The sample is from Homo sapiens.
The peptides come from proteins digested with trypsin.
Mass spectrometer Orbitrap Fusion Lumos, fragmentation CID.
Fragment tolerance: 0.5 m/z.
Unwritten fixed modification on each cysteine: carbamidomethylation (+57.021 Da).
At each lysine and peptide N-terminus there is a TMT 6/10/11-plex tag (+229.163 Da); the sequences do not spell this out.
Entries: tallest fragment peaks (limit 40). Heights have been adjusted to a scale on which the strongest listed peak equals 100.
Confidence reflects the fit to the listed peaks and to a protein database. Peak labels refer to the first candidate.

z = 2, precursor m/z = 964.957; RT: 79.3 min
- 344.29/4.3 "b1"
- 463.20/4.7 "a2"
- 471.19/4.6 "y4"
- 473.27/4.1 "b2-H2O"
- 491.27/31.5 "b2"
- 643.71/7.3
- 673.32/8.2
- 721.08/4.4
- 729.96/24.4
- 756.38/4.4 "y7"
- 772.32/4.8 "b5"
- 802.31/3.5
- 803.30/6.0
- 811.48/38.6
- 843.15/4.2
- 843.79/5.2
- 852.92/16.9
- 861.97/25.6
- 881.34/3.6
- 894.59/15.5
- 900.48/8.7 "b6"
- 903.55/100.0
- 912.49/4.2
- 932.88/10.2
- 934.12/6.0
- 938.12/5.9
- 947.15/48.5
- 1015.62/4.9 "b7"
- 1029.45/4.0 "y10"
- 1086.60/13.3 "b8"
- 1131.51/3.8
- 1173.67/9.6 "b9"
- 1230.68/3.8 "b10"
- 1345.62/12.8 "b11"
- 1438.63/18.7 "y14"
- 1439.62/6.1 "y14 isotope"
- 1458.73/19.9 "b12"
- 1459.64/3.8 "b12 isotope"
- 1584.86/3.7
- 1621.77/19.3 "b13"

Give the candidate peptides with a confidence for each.
NFPPSQDASGDLYTTS (confident)

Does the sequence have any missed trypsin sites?
No missed cleavages.

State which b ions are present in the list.
b1, b2, b5, b6, b7, b8, b9, b10, b11, b12 and b13.

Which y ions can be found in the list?
y4, y7, y10 and y14.

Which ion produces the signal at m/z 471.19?
Peak m/z 471.19 -> y4: the last 4 residues (YTTS), charge 1+.